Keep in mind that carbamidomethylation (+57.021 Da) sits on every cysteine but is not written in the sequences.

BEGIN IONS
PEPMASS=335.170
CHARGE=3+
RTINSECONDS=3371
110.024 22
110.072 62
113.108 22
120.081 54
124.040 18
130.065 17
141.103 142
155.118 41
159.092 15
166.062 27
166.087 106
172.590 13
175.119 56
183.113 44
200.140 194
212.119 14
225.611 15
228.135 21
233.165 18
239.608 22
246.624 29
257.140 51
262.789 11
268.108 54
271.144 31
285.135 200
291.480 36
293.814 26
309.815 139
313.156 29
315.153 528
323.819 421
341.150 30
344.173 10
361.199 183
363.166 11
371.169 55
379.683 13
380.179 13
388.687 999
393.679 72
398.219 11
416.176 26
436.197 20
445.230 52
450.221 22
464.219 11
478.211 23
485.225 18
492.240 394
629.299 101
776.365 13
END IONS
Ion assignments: y1 at 175.119, y2 at 361.199, y3 at 492.240, y3^2 at 246.624, y4 at 629.299, y4^2 at 315.153, y5 at 776.365, y5^2 at 388.687, y6^2 at 445.230, b2 at 228.135, y2-NH3 at 344.173, y2-NH3^2 at 172.590, a2 at 200.140, internal-FH-CO at 257.140, internal-FH at 285.135, internal-IFH at 398.219, internal-FHM at 416.176, imm. H at 110.072, imm. F at 120.081, imm. W at 159.092
Suggested sequence: NIFHMWR (99%)
Elemental formula: C47H66N14O9S
Bond coverage: 6 of 6
Protein match: Transmembrane emp24 domain-containing protein 6 (TMED6, Q8WW62)
Species: Homo sapiens
Order not fixed by the main ion series: none

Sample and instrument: The sample comes from Homo sapiens. The data were collected using HCD fragmentation.